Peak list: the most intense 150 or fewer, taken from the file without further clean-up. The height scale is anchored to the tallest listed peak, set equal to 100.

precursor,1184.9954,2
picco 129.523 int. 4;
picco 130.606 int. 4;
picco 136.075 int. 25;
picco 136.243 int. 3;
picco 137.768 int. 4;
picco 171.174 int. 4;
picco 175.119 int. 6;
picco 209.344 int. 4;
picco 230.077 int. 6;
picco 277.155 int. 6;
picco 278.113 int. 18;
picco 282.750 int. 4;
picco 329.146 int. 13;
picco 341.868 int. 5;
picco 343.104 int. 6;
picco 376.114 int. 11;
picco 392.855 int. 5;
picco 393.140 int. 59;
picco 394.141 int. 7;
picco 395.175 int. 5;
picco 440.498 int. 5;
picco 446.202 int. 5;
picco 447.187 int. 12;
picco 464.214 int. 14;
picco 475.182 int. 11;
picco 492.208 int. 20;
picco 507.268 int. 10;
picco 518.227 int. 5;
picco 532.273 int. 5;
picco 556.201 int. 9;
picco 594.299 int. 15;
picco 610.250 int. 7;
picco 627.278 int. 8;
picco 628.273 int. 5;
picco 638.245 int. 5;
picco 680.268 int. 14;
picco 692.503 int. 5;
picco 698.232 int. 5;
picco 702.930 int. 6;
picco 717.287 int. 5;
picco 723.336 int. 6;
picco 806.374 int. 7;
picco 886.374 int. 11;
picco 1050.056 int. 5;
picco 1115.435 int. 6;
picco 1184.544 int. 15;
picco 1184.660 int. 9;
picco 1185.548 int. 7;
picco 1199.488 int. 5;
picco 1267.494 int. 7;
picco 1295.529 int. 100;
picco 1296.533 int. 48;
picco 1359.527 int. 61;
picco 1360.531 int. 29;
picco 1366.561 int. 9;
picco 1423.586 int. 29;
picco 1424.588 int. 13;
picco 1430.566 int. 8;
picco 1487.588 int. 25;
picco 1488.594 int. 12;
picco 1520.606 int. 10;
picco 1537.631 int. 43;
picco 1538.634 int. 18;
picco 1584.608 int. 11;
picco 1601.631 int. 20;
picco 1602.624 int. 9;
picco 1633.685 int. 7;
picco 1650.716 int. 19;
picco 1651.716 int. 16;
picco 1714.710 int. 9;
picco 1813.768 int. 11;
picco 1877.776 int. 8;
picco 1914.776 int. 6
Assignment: YNDVYINGAPM[+15.9949]NDM[+31.9898]ESGQFR
P(correct): 0.85
Alternative assignments: other, probability 0.15
Elemental formula: C99H145N27O37S2
Precursor error: +1.1 ppm
Cleavages seen: 14 of 19
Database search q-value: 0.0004
Peak annotations: 136.075: imm Y, 175.119: y1, 230.077: int(ND), 277.155: int(YI), 278.113: b2, 329.146: int(NDV), 376.114: b3-NH3, 393.140: b3, 394.141: b3 isotope, 464.214: a4, 475.182: b4-NH3, 492.208: b4, 507.268: y4, 594.299: y5, 638.245: b5-NH3, 680.268: y11++, 723.336: y6, 886.374: y7, 1115.435: y9, 1295.529: y11-CH4SO, 1296.533: y11-CH4SO isotope, 1359.527: y11, 1360.531: y11 isotope, 1366.561: y12-CH4SO, 1423.586: y13-CH4SO, 1424.588: y13-CH4SO isotope, 1430.566: y12, 1487.588: y13, 1488.594: y13 isotope, 1537.631: y14-CH4SO, 1538.634: y14-CH4SO isotope, 1584.608: y14-NH3, 1601.631: y14, 1602.624: y14 isotope, 1650.716: y15-CH4SO, 1651.716: y15-CH4SO isotope, 1714.710: y15, 1813.768: y16-CH4SO, 1877.776: y16

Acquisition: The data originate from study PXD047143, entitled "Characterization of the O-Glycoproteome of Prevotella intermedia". Origin (species): Prevotella intermedia ATCC 25611 = DSM 20706. Experimental condition: strain: ATCC 25611. enzyme=trypsin. Tandem mass spectra were obtained on Orbitrap Fusion Lumos.